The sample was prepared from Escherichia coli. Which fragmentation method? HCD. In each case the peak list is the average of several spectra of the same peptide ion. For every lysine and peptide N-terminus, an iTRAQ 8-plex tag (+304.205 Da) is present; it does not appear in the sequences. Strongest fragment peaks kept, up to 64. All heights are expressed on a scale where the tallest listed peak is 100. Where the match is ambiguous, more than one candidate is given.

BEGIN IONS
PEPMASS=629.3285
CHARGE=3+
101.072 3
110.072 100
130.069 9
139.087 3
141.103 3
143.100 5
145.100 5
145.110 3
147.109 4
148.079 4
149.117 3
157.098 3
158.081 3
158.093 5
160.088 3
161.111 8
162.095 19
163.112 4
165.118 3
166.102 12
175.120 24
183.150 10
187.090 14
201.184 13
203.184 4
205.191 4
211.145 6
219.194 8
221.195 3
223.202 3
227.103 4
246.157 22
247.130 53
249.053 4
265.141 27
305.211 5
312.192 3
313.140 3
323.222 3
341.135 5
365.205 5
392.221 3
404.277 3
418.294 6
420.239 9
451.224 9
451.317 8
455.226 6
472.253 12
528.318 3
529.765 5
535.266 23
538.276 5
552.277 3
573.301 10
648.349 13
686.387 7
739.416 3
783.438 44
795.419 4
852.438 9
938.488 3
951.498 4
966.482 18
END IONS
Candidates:
  DDLFGNHPLTPEAR, probability 0.99
Mods: only the fixed ones
Molecular formula: C76[13C]7H128N23[15N]O26
Calculated mass: 1884.9637 Da
Protein: Periplasmic beta-glucosidase (bglX, P33363)
Residues: 21-34
Residues the ladder does not order: P11-E12
Assigned peaks: y1 +R (175.120), y2 +A (246.157), y4 +PE (472.253), y5 +T (573.301), y6 +L (686.387), y7 +P (783.438), y7^2+ (392.221), b1 +D (420.239), b2 +D (535.266), b3 +L (648.349), b4 +F (795.419), b5 +G (852.438), b6 +N (966.482), b7^2+ +H (552.277), y1-NH3 (158.093), y4-NH3 (455.226), a6 (938.488), internal PL-CO (183.150), internal PL (211.145), internal PE (227.103), internal PLT (312.192), Imm-H (110.072), intact tag (305.211)